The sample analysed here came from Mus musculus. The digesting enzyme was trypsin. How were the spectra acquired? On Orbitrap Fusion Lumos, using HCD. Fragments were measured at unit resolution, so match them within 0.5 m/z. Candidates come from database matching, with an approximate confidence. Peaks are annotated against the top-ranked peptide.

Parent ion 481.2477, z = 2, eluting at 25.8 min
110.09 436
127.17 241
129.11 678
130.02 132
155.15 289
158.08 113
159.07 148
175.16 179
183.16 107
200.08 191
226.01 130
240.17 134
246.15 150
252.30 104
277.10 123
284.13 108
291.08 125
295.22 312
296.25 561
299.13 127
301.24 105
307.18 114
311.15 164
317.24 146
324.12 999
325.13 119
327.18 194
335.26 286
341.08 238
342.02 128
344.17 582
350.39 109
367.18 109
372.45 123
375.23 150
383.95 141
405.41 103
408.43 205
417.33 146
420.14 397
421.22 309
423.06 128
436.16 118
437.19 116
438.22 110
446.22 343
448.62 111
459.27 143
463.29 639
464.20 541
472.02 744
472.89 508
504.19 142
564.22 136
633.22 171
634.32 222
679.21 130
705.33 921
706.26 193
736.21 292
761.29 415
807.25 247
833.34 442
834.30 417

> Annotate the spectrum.
175.16 y1+ +R, 246.15 y2+ +A, 375.23 y3+ +E, 252.30 y4++ +Q, 634.32 y5+ +M, 705.33 y6+ +A, 833.34 y7+ +Q, 417.33 y7++, 459.27 b4+, 158.08 y1-NH3+, 240.17 b2-NH3+, 311.15 b3-NH3+, 472.02 p-H2O++, 706.26 y6+ M+1

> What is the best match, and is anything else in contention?
KQAMQEAR
Estimated confidence: very strong, 99%

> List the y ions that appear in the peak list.
y1, y2, y3, y4, y5, y6 and y7.